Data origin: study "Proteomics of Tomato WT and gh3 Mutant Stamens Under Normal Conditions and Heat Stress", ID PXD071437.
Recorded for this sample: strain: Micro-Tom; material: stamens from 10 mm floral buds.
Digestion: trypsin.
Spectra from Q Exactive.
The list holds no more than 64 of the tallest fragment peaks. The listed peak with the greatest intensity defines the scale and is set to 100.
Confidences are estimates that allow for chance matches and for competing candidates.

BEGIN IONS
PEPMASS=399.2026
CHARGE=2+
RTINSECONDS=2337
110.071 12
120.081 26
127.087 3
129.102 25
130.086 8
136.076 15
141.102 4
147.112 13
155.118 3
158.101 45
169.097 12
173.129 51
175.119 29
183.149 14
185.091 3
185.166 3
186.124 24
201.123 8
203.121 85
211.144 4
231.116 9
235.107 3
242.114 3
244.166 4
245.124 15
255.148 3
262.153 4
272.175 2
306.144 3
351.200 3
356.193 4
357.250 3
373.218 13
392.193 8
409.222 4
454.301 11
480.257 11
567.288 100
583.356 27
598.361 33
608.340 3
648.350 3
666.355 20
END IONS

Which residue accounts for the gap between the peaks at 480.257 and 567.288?
Between the peaks lies a gap of 87.031, matching serine (S), for which the residue mass is 87.032.

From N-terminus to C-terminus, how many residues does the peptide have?
Peptide length = 7 residues.

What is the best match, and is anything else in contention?
1. MVSAFSR [almost certain]

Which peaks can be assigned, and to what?
175.119 -> y1 | 262.153 -> y2 | 409.222 -> y3 | 480.257 -> y4 | 567.288 -> y5 | 666.355 -> y6 | 231.116 -> b2 | 245.124 -> y2-NH3 | 392.193 -> y3-NH3 | 648.350 -> y6-H2O | 203.121 -> a2 | 235.107 -> internal-FS | 306.144 -> internal-SAF | 120.081 -> imm. F

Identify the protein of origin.
Peptidase M1 alanyl aminopeptidase C-terminal domain-containing protein (A0A3Q7HW79), residues 449 to 455.

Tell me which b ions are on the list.
b2.